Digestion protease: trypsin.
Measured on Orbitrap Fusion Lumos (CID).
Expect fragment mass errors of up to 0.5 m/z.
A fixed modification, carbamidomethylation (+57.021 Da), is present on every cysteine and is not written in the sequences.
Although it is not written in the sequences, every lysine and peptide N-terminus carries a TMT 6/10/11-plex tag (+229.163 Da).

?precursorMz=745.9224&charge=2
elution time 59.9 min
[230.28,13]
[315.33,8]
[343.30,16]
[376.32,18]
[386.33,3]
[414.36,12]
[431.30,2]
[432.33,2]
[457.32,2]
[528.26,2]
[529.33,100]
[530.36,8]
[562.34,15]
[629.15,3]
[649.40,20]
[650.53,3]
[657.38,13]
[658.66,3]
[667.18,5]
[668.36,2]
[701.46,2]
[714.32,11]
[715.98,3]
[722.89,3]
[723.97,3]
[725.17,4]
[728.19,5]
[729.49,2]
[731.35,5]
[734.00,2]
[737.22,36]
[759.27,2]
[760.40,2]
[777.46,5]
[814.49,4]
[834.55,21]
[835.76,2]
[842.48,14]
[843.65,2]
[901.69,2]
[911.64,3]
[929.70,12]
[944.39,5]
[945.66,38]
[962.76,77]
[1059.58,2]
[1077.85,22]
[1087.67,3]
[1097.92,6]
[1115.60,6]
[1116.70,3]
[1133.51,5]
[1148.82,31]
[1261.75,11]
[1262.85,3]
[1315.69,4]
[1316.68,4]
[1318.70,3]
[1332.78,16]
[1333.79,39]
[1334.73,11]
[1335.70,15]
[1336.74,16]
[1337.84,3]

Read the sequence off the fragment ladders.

Taking the precursor at m/z 745.9224 with its charge of 2+, we get a neutral mass of 1489.830 Da.

Reading from the C-terminal end, the y series starts at water plus a proton (19.018):
y1 376.32: +357.30 = K(+229.16)
y2 562.34: +186.02 = W
y3 649.40: +87.06 = S
y4 777.46: +128.06 = Q
y5 834.55: +57.09 = G
y6 962.76: +128.21 = Q
y(n) 1148.82: +186.06 = possibly W, or A + D, or E + G, or S + V (order not shown)
Remainder from the last y ion to MH+: 342.02 = L/I with the terminal +229.16

b-ion ladder, read starting at the N-terminus, from a single proton (1.007):
b1 343.30: +342.29 = L/I with the terminal +229.16
b2 414.36: +71.06 = A
b3 529.33: +114.97 = D
b4 657.38: +128.05 = Q
b5 714.32: +56.94 = G
b6 842.48: +128.16 = Q
b7 929.70: +87.22 = S
b8 1115.60: +185.90 = W
Interval from the last b ion to the full peptide (MH+ less H2O): 357.23 = K(+229.16)

Answer: the peptide is LADQGQSWK, with calculated mass 1489.829 Da. Note that the steps do not separate L from I.

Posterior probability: 0.99
Interpreted peaks: y1 (376.32), y2 (562.34), y3 (649.40), y4 (777.46), y5 (834.55), y6 (962.76), y8 (1148.82), b1 (343.30), b2 (414.36), b3 (529.33), b4 (657.38), b5 (714.32), b6 (842.48), b7 (929.70), b8 (1115.60), y7-H2O (1059.58), b7-H2O (911.64), a1 (315.33), a2 (386.33), a6 (814.49), a8 (1087.67), precursor-H2O(2+) (737.22), b3+i (530.36), y3+i (650.53), b6+i (843.65), b8+i (1116.70)